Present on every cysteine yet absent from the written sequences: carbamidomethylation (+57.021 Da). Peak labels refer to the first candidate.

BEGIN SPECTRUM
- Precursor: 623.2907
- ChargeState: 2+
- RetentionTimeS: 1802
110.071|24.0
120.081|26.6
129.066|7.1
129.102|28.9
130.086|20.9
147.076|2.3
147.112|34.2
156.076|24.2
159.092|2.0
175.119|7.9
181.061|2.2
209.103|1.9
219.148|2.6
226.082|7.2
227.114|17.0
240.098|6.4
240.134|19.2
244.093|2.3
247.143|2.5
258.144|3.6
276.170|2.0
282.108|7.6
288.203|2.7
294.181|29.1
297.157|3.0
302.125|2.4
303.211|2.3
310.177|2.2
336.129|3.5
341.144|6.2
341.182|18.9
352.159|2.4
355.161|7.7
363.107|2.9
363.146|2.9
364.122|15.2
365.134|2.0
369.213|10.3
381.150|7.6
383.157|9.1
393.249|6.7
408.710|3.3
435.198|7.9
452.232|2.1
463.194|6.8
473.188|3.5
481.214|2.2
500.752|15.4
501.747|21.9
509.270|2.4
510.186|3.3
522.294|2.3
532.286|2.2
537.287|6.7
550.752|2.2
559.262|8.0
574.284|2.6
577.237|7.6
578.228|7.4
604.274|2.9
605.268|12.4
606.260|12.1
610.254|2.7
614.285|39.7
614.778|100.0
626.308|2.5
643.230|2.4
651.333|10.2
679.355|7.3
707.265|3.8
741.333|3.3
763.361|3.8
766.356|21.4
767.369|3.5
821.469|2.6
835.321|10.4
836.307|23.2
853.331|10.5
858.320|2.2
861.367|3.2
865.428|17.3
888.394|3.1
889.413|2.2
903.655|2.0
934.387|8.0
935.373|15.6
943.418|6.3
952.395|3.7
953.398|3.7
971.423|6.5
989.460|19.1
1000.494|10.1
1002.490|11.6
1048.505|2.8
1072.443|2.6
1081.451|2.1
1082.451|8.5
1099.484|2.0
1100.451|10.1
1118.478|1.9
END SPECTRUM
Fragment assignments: 110.07 imm H, 120.08 imm F, 129.10 y_1-H2O, 130.09 y_1-NH3, 147.11 y_1, 219.15 int VF-CO, 226.08 b_2-H2O, 244.09 b_2, 247.14 int VF, 276.17 y_2-H2O, 294.18 y_2, 352.16 int DHV, 364.12 b_3-NH3, 381.15 b_3, 393.25 y_3, 463.19 b_4-NH3, 473.19 int VDEE, 501.75 y_8(2+), 522.29 y_4, 550.75 y_9-NH3(2+), 559.26 y_9(2+), 577.24 b_5-H2O, 614.29 parent-H2O(2+), 614.78 parent-NH3(2+), 651.33 y_5, 707.27 b_6-NH3, 766.36 y_6, 835.32 b_7-H2O, 836.31 b_7-NH3, 853.33 b_7, 865.43 y_7, 934.39 b_8-H2O, 935.37 b_8-NH3, 952.40 b_8, 953.40 b_8 13C, 1002.49 y_8, 1081.45 b_9-H2O, 1082.45 b_9-NH3
Interpretation: QDHVDEEVFK
How sure: secure, 99%
Mods: none
Explained intensity: 60%
From protein: Serine/threonine-protein kinase RIO1 (RIOK1, Q9BRS2)
Position in protein: 417-426
Taxon: Homo sapiens
Observed mass: 1244.567 Da
Order not fixed by the main ion series: none

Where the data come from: The sample comes from Homo sapiens. Which fragmentation method? HCD.